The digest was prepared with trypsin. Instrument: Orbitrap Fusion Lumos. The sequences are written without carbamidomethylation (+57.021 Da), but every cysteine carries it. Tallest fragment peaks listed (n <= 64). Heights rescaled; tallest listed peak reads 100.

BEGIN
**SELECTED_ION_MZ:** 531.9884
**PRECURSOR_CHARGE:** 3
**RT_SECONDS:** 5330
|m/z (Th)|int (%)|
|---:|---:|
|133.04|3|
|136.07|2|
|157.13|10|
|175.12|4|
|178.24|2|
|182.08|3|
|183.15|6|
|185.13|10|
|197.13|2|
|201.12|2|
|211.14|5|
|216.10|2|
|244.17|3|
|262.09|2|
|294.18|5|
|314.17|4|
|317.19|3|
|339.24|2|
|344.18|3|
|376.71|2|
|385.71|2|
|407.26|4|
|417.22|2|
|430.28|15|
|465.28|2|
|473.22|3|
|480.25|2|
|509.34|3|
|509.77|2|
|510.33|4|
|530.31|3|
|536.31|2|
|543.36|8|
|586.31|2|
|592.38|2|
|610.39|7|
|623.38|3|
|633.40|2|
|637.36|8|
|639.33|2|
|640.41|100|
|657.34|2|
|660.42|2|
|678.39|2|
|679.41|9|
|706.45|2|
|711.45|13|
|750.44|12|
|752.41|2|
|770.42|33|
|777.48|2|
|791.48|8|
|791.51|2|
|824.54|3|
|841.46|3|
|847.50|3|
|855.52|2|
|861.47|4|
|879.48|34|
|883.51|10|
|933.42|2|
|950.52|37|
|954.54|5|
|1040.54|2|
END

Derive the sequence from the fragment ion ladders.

Converting the precursor at m/z 531.9884 (3+) to neutral mass gives 1592.943 Da.

y ions: C-terminus first, starting mass water plus a proton (19.018):
y1 175.12: +156.10 = R
y3 317.19: +142.07 = tentatively A + A
y4 430.28: +113.09 = L/I
y5 543.36: +113.08 = L/I
y6 640.41: +97.05 = P
y7 711.45: +71.04 = A
y8 824.54: +113.09 = L/I
Step from the last y ion to MH+: 769.41 = a gap (residues unknown)

Reading from the N-terminal end, the b series starts at a proton (1.007):
b 339.24: +338.23 = a gap (residues unknown)
b 509.34: +170.10 = a mass that would fit A + V, or G + L/I
b 610.39: +101.05 = T
b 770.42: +160.03 = C(+57.02)
b 883.51: +113.09 = L/I
b 954.54: +71.03 = A

From these steps alone: [338.23 Da][170.10 Da]TCLAPLL[142.07 Da]R. L is written for L/I.

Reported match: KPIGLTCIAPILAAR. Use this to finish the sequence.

338.23: KPI, 338.232 by calculation
170.10: GL, 170.106 by calculation
142.07: AA, 142.074 by calculation
The peptide's calculated mass is 1592.944 Da.

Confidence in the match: 99%
Peak labels: y1 175.12; PI-CO internal 183.15; PI internal 211.14; TC internal 262.09; y3 317.19; b3 339.24; b7-H2O++ 376.71; b7++ 385.71; y4 430.28; b5 509.34; y5 543.36; b6-H2O 592.38; b6 610.39; y6-NH3 623.38; y6 640.41; y7 711.45; b7-H2O 752.41; b7 770.42; y8 824.54; b8 883.51; b9 954.54
Likely co-fragmented peptide: IAELTELFK (2+, m/z 532.31): b2 185.13; y2 294.18; b3 314.17; y3 407.26; y4 536.31; y5 637.36; b6 657.34; y6 750.44; y7 879.48; y8 950.52